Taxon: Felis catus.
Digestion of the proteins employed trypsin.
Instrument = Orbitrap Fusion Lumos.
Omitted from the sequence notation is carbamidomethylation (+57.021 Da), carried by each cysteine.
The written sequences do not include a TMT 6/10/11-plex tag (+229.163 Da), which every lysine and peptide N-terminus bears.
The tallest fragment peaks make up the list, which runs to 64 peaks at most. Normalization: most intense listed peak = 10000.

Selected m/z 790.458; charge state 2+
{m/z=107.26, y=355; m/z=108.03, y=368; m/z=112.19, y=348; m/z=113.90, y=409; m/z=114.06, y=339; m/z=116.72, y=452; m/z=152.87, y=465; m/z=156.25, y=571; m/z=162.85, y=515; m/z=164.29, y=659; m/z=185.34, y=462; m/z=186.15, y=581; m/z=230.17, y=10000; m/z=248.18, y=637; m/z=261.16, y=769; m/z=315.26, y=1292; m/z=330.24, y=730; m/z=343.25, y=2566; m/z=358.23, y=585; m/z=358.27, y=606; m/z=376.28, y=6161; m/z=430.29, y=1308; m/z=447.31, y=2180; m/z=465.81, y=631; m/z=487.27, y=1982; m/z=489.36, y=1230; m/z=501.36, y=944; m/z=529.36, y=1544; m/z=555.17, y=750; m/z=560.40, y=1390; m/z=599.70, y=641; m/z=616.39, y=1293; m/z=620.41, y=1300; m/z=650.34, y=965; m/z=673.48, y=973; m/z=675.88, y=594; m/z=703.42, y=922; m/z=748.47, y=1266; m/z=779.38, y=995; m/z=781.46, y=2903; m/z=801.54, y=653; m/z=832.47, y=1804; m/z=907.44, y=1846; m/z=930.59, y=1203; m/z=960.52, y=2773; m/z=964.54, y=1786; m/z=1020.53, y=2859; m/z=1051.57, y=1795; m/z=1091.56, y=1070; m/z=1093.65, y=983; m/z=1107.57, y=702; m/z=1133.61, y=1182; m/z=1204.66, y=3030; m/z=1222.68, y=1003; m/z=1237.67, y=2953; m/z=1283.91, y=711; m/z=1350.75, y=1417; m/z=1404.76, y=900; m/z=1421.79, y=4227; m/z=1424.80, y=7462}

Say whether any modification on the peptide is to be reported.
None to report.

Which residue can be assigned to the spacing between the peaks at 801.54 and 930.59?
The gap equals 129.05 and corresponds to glutamate (E), which has a residue mass of 129.04.

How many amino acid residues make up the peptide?
Residue count: 9.

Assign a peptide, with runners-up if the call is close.
1) QEYEQLIAK	very high, 99%

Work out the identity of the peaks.
230.17: tag ion, 330.24: a1, 358.23: b1, 358.27: y1-H2O, 376.28: y1, 430.29: y2-NH3, 447.31: y2, 487.27: b2, 560.40: y3, 650.34: b3, 673.48: y4, 779.38: b4, 781.46: prec-H2O++, 801.54: y5, 907.44: b5, 930.59: y6, 1020.53: b6, 1093.65: y7, 1133.61: b7, 1204.66: b8